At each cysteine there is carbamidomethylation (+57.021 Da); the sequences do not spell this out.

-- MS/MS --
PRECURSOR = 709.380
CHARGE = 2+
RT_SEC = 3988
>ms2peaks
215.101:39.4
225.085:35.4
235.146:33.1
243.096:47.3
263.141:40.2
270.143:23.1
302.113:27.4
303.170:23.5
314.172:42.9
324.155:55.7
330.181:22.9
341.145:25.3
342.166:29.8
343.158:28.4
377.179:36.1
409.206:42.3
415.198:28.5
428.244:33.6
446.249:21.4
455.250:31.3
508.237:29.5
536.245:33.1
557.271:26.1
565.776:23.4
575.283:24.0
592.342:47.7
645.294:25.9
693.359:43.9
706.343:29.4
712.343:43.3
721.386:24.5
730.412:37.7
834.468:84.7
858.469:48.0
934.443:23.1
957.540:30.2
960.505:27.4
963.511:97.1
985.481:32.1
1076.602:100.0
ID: [Delta:H(2)C(2)]-DTVIELEFQGIK
Conf.: probable
Modified residues: an acetaldehyde adduct on the N-terminus
Calculated mass: 1416.7500 Da
Intensity explained: 45%
Backbone bonds with an ion: 6 of 11
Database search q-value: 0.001
Precursor neutral mass: 1416.745 Da
Order not shown by the fragments: D1-T2, F8-K12
Labelled peaks:
  1076.602 y_9
  963.511 y_8
  834.468 y_7
  324.155 b_3-H2O
  592.342 y_5
  243.096 b_2
  314.172 a_3
  215.101 a_2
  225.085 b_2-H2O
  428.244 y_4-NH3
  455.250 b_4
  342.166 b_3
  721.386 y_6

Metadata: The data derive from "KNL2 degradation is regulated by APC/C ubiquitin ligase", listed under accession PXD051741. The specimen is from Arabidopsis thaliana. Recorded for this sample: extract: IgG bead affinity purification, in-gel tryptic digest. Digestion protease: trypsin. The measurements were made on maXis.